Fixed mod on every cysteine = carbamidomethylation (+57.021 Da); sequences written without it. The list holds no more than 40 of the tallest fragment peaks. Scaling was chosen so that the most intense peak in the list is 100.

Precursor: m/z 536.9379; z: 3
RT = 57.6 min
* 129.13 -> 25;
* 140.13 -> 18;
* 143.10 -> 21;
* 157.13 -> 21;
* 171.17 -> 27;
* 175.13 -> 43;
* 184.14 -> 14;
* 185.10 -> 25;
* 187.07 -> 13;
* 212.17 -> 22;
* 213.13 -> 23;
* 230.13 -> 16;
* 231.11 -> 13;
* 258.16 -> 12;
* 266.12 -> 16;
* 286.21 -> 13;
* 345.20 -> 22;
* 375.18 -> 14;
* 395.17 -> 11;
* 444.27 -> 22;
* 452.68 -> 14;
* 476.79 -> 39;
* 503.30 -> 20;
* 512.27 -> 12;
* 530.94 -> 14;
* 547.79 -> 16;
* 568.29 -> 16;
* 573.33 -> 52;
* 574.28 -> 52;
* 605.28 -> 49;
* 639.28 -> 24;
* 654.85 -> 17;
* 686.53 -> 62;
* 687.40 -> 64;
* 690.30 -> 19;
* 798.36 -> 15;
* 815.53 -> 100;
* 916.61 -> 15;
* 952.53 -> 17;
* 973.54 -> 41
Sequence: QTAVDAAHQLAQAER
ID confidence: 99%
Other contenders: none in contention
PTMs: none; Calculated monoisotopic mass: 1607.8016 Da; Intensity explained: 59%; Backbone bonds with an ion: 12 of 14; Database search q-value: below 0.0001; Source protein: Uncharacterized protein (AB1Y20_007492, A0AB34IVK8); Protein positions: 575-589; Taxon: Prymnesium parvum; Neutral mass: 1607.792 Da; Stretches of unproven order: Q1-T2, A13-E14
Labelled peaks: 815.53 = y7+, 687.40 = y6+, 574.28 = y5+, 605.28 = y11++, 175.13 = y1+, 476.79 = y8++, 639.28 = b7-H2O+, 213.13 = b2-NH3+, 212.17 = b2-H2O+, 157.13 = y1-H2O+, 503.30 = y4+, 690.30 = y13++, 952.53 = y8+, 654.85 = y12++, 230.13 = b2+, 568.29 = b6-H2O+, 547.79 = y10++, 530.94 = p-H2O+++, 375.18 = y3+, 286.21 = y2-H2O+, 512.27 = y9++, 258.16 = b5++

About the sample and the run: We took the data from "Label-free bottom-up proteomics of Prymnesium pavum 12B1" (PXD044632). Species of origin: Prymnesium parvum. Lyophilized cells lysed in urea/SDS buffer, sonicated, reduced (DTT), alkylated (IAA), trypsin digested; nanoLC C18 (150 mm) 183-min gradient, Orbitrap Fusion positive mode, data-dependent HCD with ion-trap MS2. The sample: strain: 12B1; material: lyophilized cell pellet; extract: tryptic peptides (urea/SDS lysate). Proteins were proteolysed with trypsin. The peptide ions were fragmented by HCD; the mass spectrometer was Orbitrap Fusion. Low-resolution MS/MS; allow 0.5 m/z on fragment masses.